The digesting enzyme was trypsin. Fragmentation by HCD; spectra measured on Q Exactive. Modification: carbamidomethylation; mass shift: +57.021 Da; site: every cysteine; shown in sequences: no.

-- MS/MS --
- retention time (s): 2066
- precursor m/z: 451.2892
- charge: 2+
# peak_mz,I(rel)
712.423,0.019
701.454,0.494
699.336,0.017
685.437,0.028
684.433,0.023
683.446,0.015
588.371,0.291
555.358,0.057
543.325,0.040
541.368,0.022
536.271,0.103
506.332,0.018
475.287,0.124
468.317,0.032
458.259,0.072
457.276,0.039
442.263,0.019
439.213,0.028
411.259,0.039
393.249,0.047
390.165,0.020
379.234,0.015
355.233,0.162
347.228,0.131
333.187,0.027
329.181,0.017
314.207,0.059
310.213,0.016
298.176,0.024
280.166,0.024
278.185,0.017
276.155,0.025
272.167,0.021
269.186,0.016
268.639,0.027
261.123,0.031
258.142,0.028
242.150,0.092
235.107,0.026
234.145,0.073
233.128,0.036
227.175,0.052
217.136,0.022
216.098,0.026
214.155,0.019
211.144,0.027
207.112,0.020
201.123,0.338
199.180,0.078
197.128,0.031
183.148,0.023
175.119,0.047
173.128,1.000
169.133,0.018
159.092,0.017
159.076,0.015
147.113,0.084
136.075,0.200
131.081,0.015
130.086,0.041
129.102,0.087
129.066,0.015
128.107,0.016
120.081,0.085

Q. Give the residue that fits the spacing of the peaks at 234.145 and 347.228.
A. The spacing of 113.083 matches leucine or isoleucine (L/I), whose residue mass is 113.084.

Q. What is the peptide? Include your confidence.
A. SLLLQLSK 99%

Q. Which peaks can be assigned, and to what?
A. y1-H2O = 129.102; y1-NH3 = 130.086; y1 = 147.113; a2 = 173.128; internal LL-CO = 199.180; b2 = 201.123; internal LQ-CO = 214.155; internal LL = 227.175; y2 = 234.145; internal LQ = 242.150; b3 = 314.207; internal QLS = 329.181; y3 = 347.228; internal LLQ = 355.233; internal LQLS = 442.263; y4-H2O = 457.276; y4-NH3 = 458.259; internal LLLQ = 468.317; y4 = 475.287; y5 = 588.371; y6-H2O = 683.446; y6-NH3 = 684.433; y6 = 701.454